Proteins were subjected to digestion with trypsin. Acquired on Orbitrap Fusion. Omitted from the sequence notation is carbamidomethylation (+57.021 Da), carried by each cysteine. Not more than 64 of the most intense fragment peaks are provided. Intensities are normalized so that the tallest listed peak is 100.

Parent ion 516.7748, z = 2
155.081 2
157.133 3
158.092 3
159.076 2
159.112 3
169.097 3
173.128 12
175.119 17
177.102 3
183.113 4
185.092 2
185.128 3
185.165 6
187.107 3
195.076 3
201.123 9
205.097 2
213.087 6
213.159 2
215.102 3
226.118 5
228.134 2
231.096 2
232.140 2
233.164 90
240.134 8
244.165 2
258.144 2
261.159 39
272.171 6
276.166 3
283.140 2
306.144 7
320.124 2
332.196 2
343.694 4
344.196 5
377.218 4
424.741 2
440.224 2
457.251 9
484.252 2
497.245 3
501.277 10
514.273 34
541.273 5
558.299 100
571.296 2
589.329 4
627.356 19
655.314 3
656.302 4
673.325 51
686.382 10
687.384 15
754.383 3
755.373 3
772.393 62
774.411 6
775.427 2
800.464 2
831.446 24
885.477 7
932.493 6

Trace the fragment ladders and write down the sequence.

With m/z 516.7748 and charge 2+, the precursor has a neutral mass of 1031.535 Da.

y series from the C-terminal end, starting value H2O + H+ (19.018):
y1 175.119: +156.101 = R
y2 276.166: +101.047 = T
y4 501.277: +225.111 = a mass that would fit P + Q
y5 558.299: +57.022 = G
y6 673.325: +115.026 = D
y7 772.393: +99.068 = V
y8 885.477: +113.084 = L/I
Last y ion to whole peptide (MH+): 147.07 = F

Partial sequence: FLVDG<225.111>TR. L = Leu or Ile.

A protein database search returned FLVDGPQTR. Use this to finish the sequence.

The gap of 225.111 is PQ, calculated 225.111.
Peptide mass: 1031.540 Da (calculated).

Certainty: very high, 99%
Annotated peaks: 175.119 [y1], 276.166 [y2], 501.277 [y4], 558.299 [y5], 673.325 [y6], 772.393 [y7], 885.477 [y8], 261.159 [b2], 158.092 [y1-NH3], 484.252 [y4-NH3], 541.273 [y5-NH3], 655.314 [y6-H2O], 656.302 [y6-NH3], 754.383 [y7-H2O], 755.373 [y7-NH3], 233.164 [a2], 155.081 [internal GP], 185.165 [internal LV-CO], 187.107 [internal VD-CO], 213.159 [internal LV], 215.102 [internal VD], 226.118 [internal PQ], 283.140 [internal GPQ]